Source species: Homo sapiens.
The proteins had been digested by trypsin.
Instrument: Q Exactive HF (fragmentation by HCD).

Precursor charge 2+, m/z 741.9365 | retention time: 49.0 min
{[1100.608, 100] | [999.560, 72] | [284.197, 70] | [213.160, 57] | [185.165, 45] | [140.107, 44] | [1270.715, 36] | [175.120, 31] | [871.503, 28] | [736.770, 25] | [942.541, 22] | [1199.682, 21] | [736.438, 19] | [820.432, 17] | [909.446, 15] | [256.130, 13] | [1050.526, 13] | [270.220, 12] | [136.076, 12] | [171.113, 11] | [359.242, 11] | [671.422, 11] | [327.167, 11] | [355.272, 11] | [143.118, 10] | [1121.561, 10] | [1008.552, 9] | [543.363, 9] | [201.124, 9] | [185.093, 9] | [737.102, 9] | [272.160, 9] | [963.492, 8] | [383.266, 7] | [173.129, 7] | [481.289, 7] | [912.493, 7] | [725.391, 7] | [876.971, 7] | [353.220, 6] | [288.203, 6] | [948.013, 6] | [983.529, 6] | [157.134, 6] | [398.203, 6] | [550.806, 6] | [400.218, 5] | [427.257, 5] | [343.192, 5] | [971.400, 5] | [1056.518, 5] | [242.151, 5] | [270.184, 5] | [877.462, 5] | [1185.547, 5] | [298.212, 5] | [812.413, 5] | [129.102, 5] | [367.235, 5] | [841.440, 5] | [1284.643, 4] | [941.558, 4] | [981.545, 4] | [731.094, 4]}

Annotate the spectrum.
  143.118 internal VA-CO
  171.113 internal VA
  173.129 internal VT-CO
  175.120 y1
  185.165 a2
  201.124 internal VT
  213.160 b2
  270.184 internal VAV
  272.160 internal AVT
  284.197 b3
  288.203 y2
  355.272 a4
  359.242 y3
  383.266 b4
  543.363 y4
  550.806 y10 2+
  671.422 y5
  871.503 y7
  942.541 y8
  981.545 y9-H2O
  999.560 y9
  1100.608 y10
  1199.682 y11
  1270.715 y12

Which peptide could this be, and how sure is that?
IVAVTGAEAQK[Propionyl]ALR (prob. 90%)

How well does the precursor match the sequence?
Using the theoretical m/z of 741.9356, one obtains an error of +1.3 ppm.

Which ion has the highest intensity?
The peak at m/z 1100.608 comes from y10, that is, the last 10 residues (TGAEAQKALR), charge 1+.

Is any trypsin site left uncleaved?
It has none.

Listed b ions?
b2, b3 and b4.